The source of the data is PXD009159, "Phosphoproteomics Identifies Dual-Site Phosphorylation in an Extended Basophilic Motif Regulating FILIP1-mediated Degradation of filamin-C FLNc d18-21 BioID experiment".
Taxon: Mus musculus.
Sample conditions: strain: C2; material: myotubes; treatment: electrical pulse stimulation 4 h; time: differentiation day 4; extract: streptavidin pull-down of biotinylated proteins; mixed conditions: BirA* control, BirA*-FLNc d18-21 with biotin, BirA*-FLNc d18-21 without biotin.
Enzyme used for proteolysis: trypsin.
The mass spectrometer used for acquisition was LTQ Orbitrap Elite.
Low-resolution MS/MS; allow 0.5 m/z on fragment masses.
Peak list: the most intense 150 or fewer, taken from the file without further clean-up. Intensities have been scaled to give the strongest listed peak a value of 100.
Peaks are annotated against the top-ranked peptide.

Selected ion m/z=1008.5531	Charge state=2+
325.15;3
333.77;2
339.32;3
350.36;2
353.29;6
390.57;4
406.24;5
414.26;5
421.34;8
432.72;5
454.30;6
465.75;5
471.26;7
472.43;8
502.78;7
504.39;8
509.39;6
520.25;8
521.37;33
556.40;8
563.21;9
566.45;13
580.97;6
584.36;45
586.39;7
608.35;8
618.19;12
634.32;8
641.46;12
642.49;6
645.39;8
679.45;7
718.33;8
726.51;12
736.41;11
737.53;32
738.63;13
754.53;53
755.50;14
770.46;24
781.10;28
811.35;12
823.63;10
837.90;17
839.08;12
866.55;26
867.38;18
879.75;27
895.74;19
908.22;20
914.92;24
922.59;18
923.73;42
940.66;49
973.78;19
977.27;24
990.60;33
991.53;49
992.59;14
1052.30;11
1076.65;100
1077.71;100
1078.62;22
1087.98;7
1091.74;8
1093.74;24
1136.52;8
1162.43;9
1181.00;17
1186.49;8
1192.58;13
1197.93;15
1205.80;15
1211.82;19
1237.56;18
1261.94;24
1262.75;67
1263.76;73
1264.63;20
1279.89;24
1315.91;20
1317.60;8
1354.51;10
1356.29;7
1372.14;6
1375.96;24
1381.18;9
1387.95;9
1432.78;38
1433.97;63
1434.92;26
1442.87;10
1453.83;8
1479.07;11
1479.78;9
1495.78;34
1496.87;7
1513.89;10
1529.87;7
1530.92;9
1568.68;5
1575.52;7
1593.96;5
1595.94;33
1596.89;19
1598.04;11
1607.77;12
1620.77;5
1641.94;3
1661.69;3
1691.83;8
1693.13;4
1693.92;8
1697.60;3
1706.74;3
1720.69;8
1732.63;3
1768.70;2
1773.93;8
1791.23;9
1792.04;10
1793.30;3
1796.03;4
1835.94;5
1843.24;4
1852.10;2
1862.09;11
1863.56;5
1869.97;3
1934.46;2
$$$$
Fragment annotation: 521.37 y5; 737.53 y7; 866.55 y8; 1076.65 y10; 1205.80 y11; 1262.75 y12; 1375.96 y13; 1432.78 y14; 1595.94 y15; 923.73 y17^2+; 421.34 b4; 584.36 b5; 641.46 b6; 754.53 b7; 940.66 b9; 1279.89 b12; 1495.78 b14; 1691.83 b16; 1862.09 b18; 504.39 y5-NH3; 679.45 y13-H2O^2+; 566.45 b5-H2O; 736.41 b7-H2O; 922.59 b9-H2O; 1773.93 b17-NH3; 556.40 a5; 726.51 a7; 642.49 b6 M+1; 738.63 y7 M+1; 755.50 b7 M+1; 867.38 y8 M+1; 1496.87 b14 M+1; 1596.89 y15 M+1
Top candidate: AVNK[Label:13C(6)15N(2)]YGIGEPLESEPVVAK[Label:13C(6)15N(2)] (confidence 99%)
Modifications: a heavy SILAC label on K4 and a heavy SILAC label on K19
Elemental formula: C78[13C]12H146N18[15N]4O29
Monoisotopic mass: 2015.0910 Da
Mass error: +0.3 ppm
Protein match: Titin (Ttn, A2ASS6)
Measured neutral mass: 2015.092 Da
Residues the ladder does not order: A1-V2, N3-K4, P10-L11, S13-E14, P15-V16, V17-A18